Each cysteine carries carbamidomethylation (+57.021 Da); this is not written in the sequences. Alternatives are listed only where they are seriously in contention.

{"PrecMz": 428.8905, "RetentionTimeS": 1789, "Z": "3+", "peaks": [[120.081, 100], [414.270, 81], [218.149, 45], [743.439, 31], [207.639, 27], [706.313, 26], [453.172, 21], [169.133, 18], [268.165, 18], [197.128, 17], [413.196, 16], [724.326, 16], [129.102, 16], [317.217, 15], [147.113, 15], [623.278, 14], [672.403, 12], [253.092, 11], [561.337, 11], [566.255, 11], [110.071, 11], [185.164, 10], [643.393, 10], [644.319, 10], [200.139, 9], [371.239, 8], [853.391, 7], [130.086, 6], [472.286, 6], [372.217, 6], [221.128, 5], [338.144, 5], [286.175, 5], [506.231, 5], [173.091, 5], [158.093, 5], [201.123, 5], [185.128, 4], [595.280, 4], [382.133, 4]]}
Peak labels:
147.113,y1
218.149,y2
317.217,y3
414.270,y4
207.639,y4^2
561.337,y5
338.144,b3
453.172,b4
566.255,b5
623.278,b6
724.326,b7
129.102,y1-H2O
130.086,y1-NH3
200.139,y2-H2O
201.123,y2-NH3
706.313,b7-H2O
173.091,a2
595.280,a6
169.133,int PV-CO
197.128,int PV
253.092,int HD
268.165,int PVA
382.133,int EHD
110.071,H immonium
120.081,F immonium
Suggested sequence: AEHDLGTFPVAK (0.99)
Modifications: none
Molecular formula: C58H89N15O18
Monoisotopic mass: 1283.6510 Da
Error: -1.0 ppm
Bond coverage: 9 of 11
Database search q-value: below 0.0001
Organism: Sordaria macrospora
Cleavage: one end was not made by the enzyme

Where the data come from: organism=Sordaria macrospora. Digestion enzyme: trypsin.